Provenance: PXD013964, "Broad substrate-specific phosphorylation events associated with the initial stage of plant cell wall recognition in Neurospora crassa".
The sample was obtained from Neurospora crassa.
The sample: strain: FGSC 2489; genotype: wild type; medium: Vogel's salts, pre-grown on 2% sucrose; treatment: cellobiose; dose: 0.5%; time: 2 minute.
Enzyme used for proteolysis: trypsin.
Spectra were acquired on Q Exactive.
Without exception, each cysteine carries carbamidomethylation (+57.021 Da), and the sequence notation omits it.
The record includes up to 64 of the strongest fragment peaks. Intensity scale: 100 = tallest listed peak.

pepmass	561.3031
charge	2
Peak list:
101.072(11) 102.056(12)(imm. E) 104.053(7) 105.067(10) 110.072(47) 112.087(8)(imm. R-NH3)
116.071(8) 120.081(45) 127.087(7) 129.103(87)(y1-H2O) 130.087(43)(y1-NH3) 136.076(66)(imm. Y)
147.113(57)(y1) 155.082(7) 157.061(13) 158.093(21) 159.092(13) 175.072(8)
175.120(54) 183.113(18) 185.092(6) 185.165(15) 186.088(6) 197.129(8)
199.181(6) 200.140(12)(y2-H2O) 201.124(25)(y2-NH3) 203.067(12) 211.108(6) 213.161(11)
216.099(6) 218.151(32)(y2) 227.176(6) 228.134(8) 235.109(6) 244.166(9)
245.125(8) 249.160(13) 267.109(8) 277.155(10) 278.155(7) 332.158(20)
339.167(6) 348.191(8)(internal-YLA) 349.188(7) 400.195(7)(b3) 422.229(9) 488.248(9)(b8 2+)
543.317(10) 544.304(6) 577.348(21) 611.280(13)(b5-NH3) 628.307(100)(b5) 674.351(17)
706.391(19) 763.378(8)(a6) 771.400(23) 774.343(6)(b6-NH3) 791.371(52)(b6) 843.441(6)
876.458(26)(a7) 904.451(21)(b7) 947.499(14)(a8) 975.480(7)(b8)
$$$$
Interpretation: RNELDYLAK
Match confidence: 99%
Mods: none
Chemical formula: C49H80N14O16
Calculated mass: 1120.5877 Da
Mass error: +3.5 ppm
Cleavages seen: 5 of 8
Order not shown by the fragments: R1-E3, L4-D5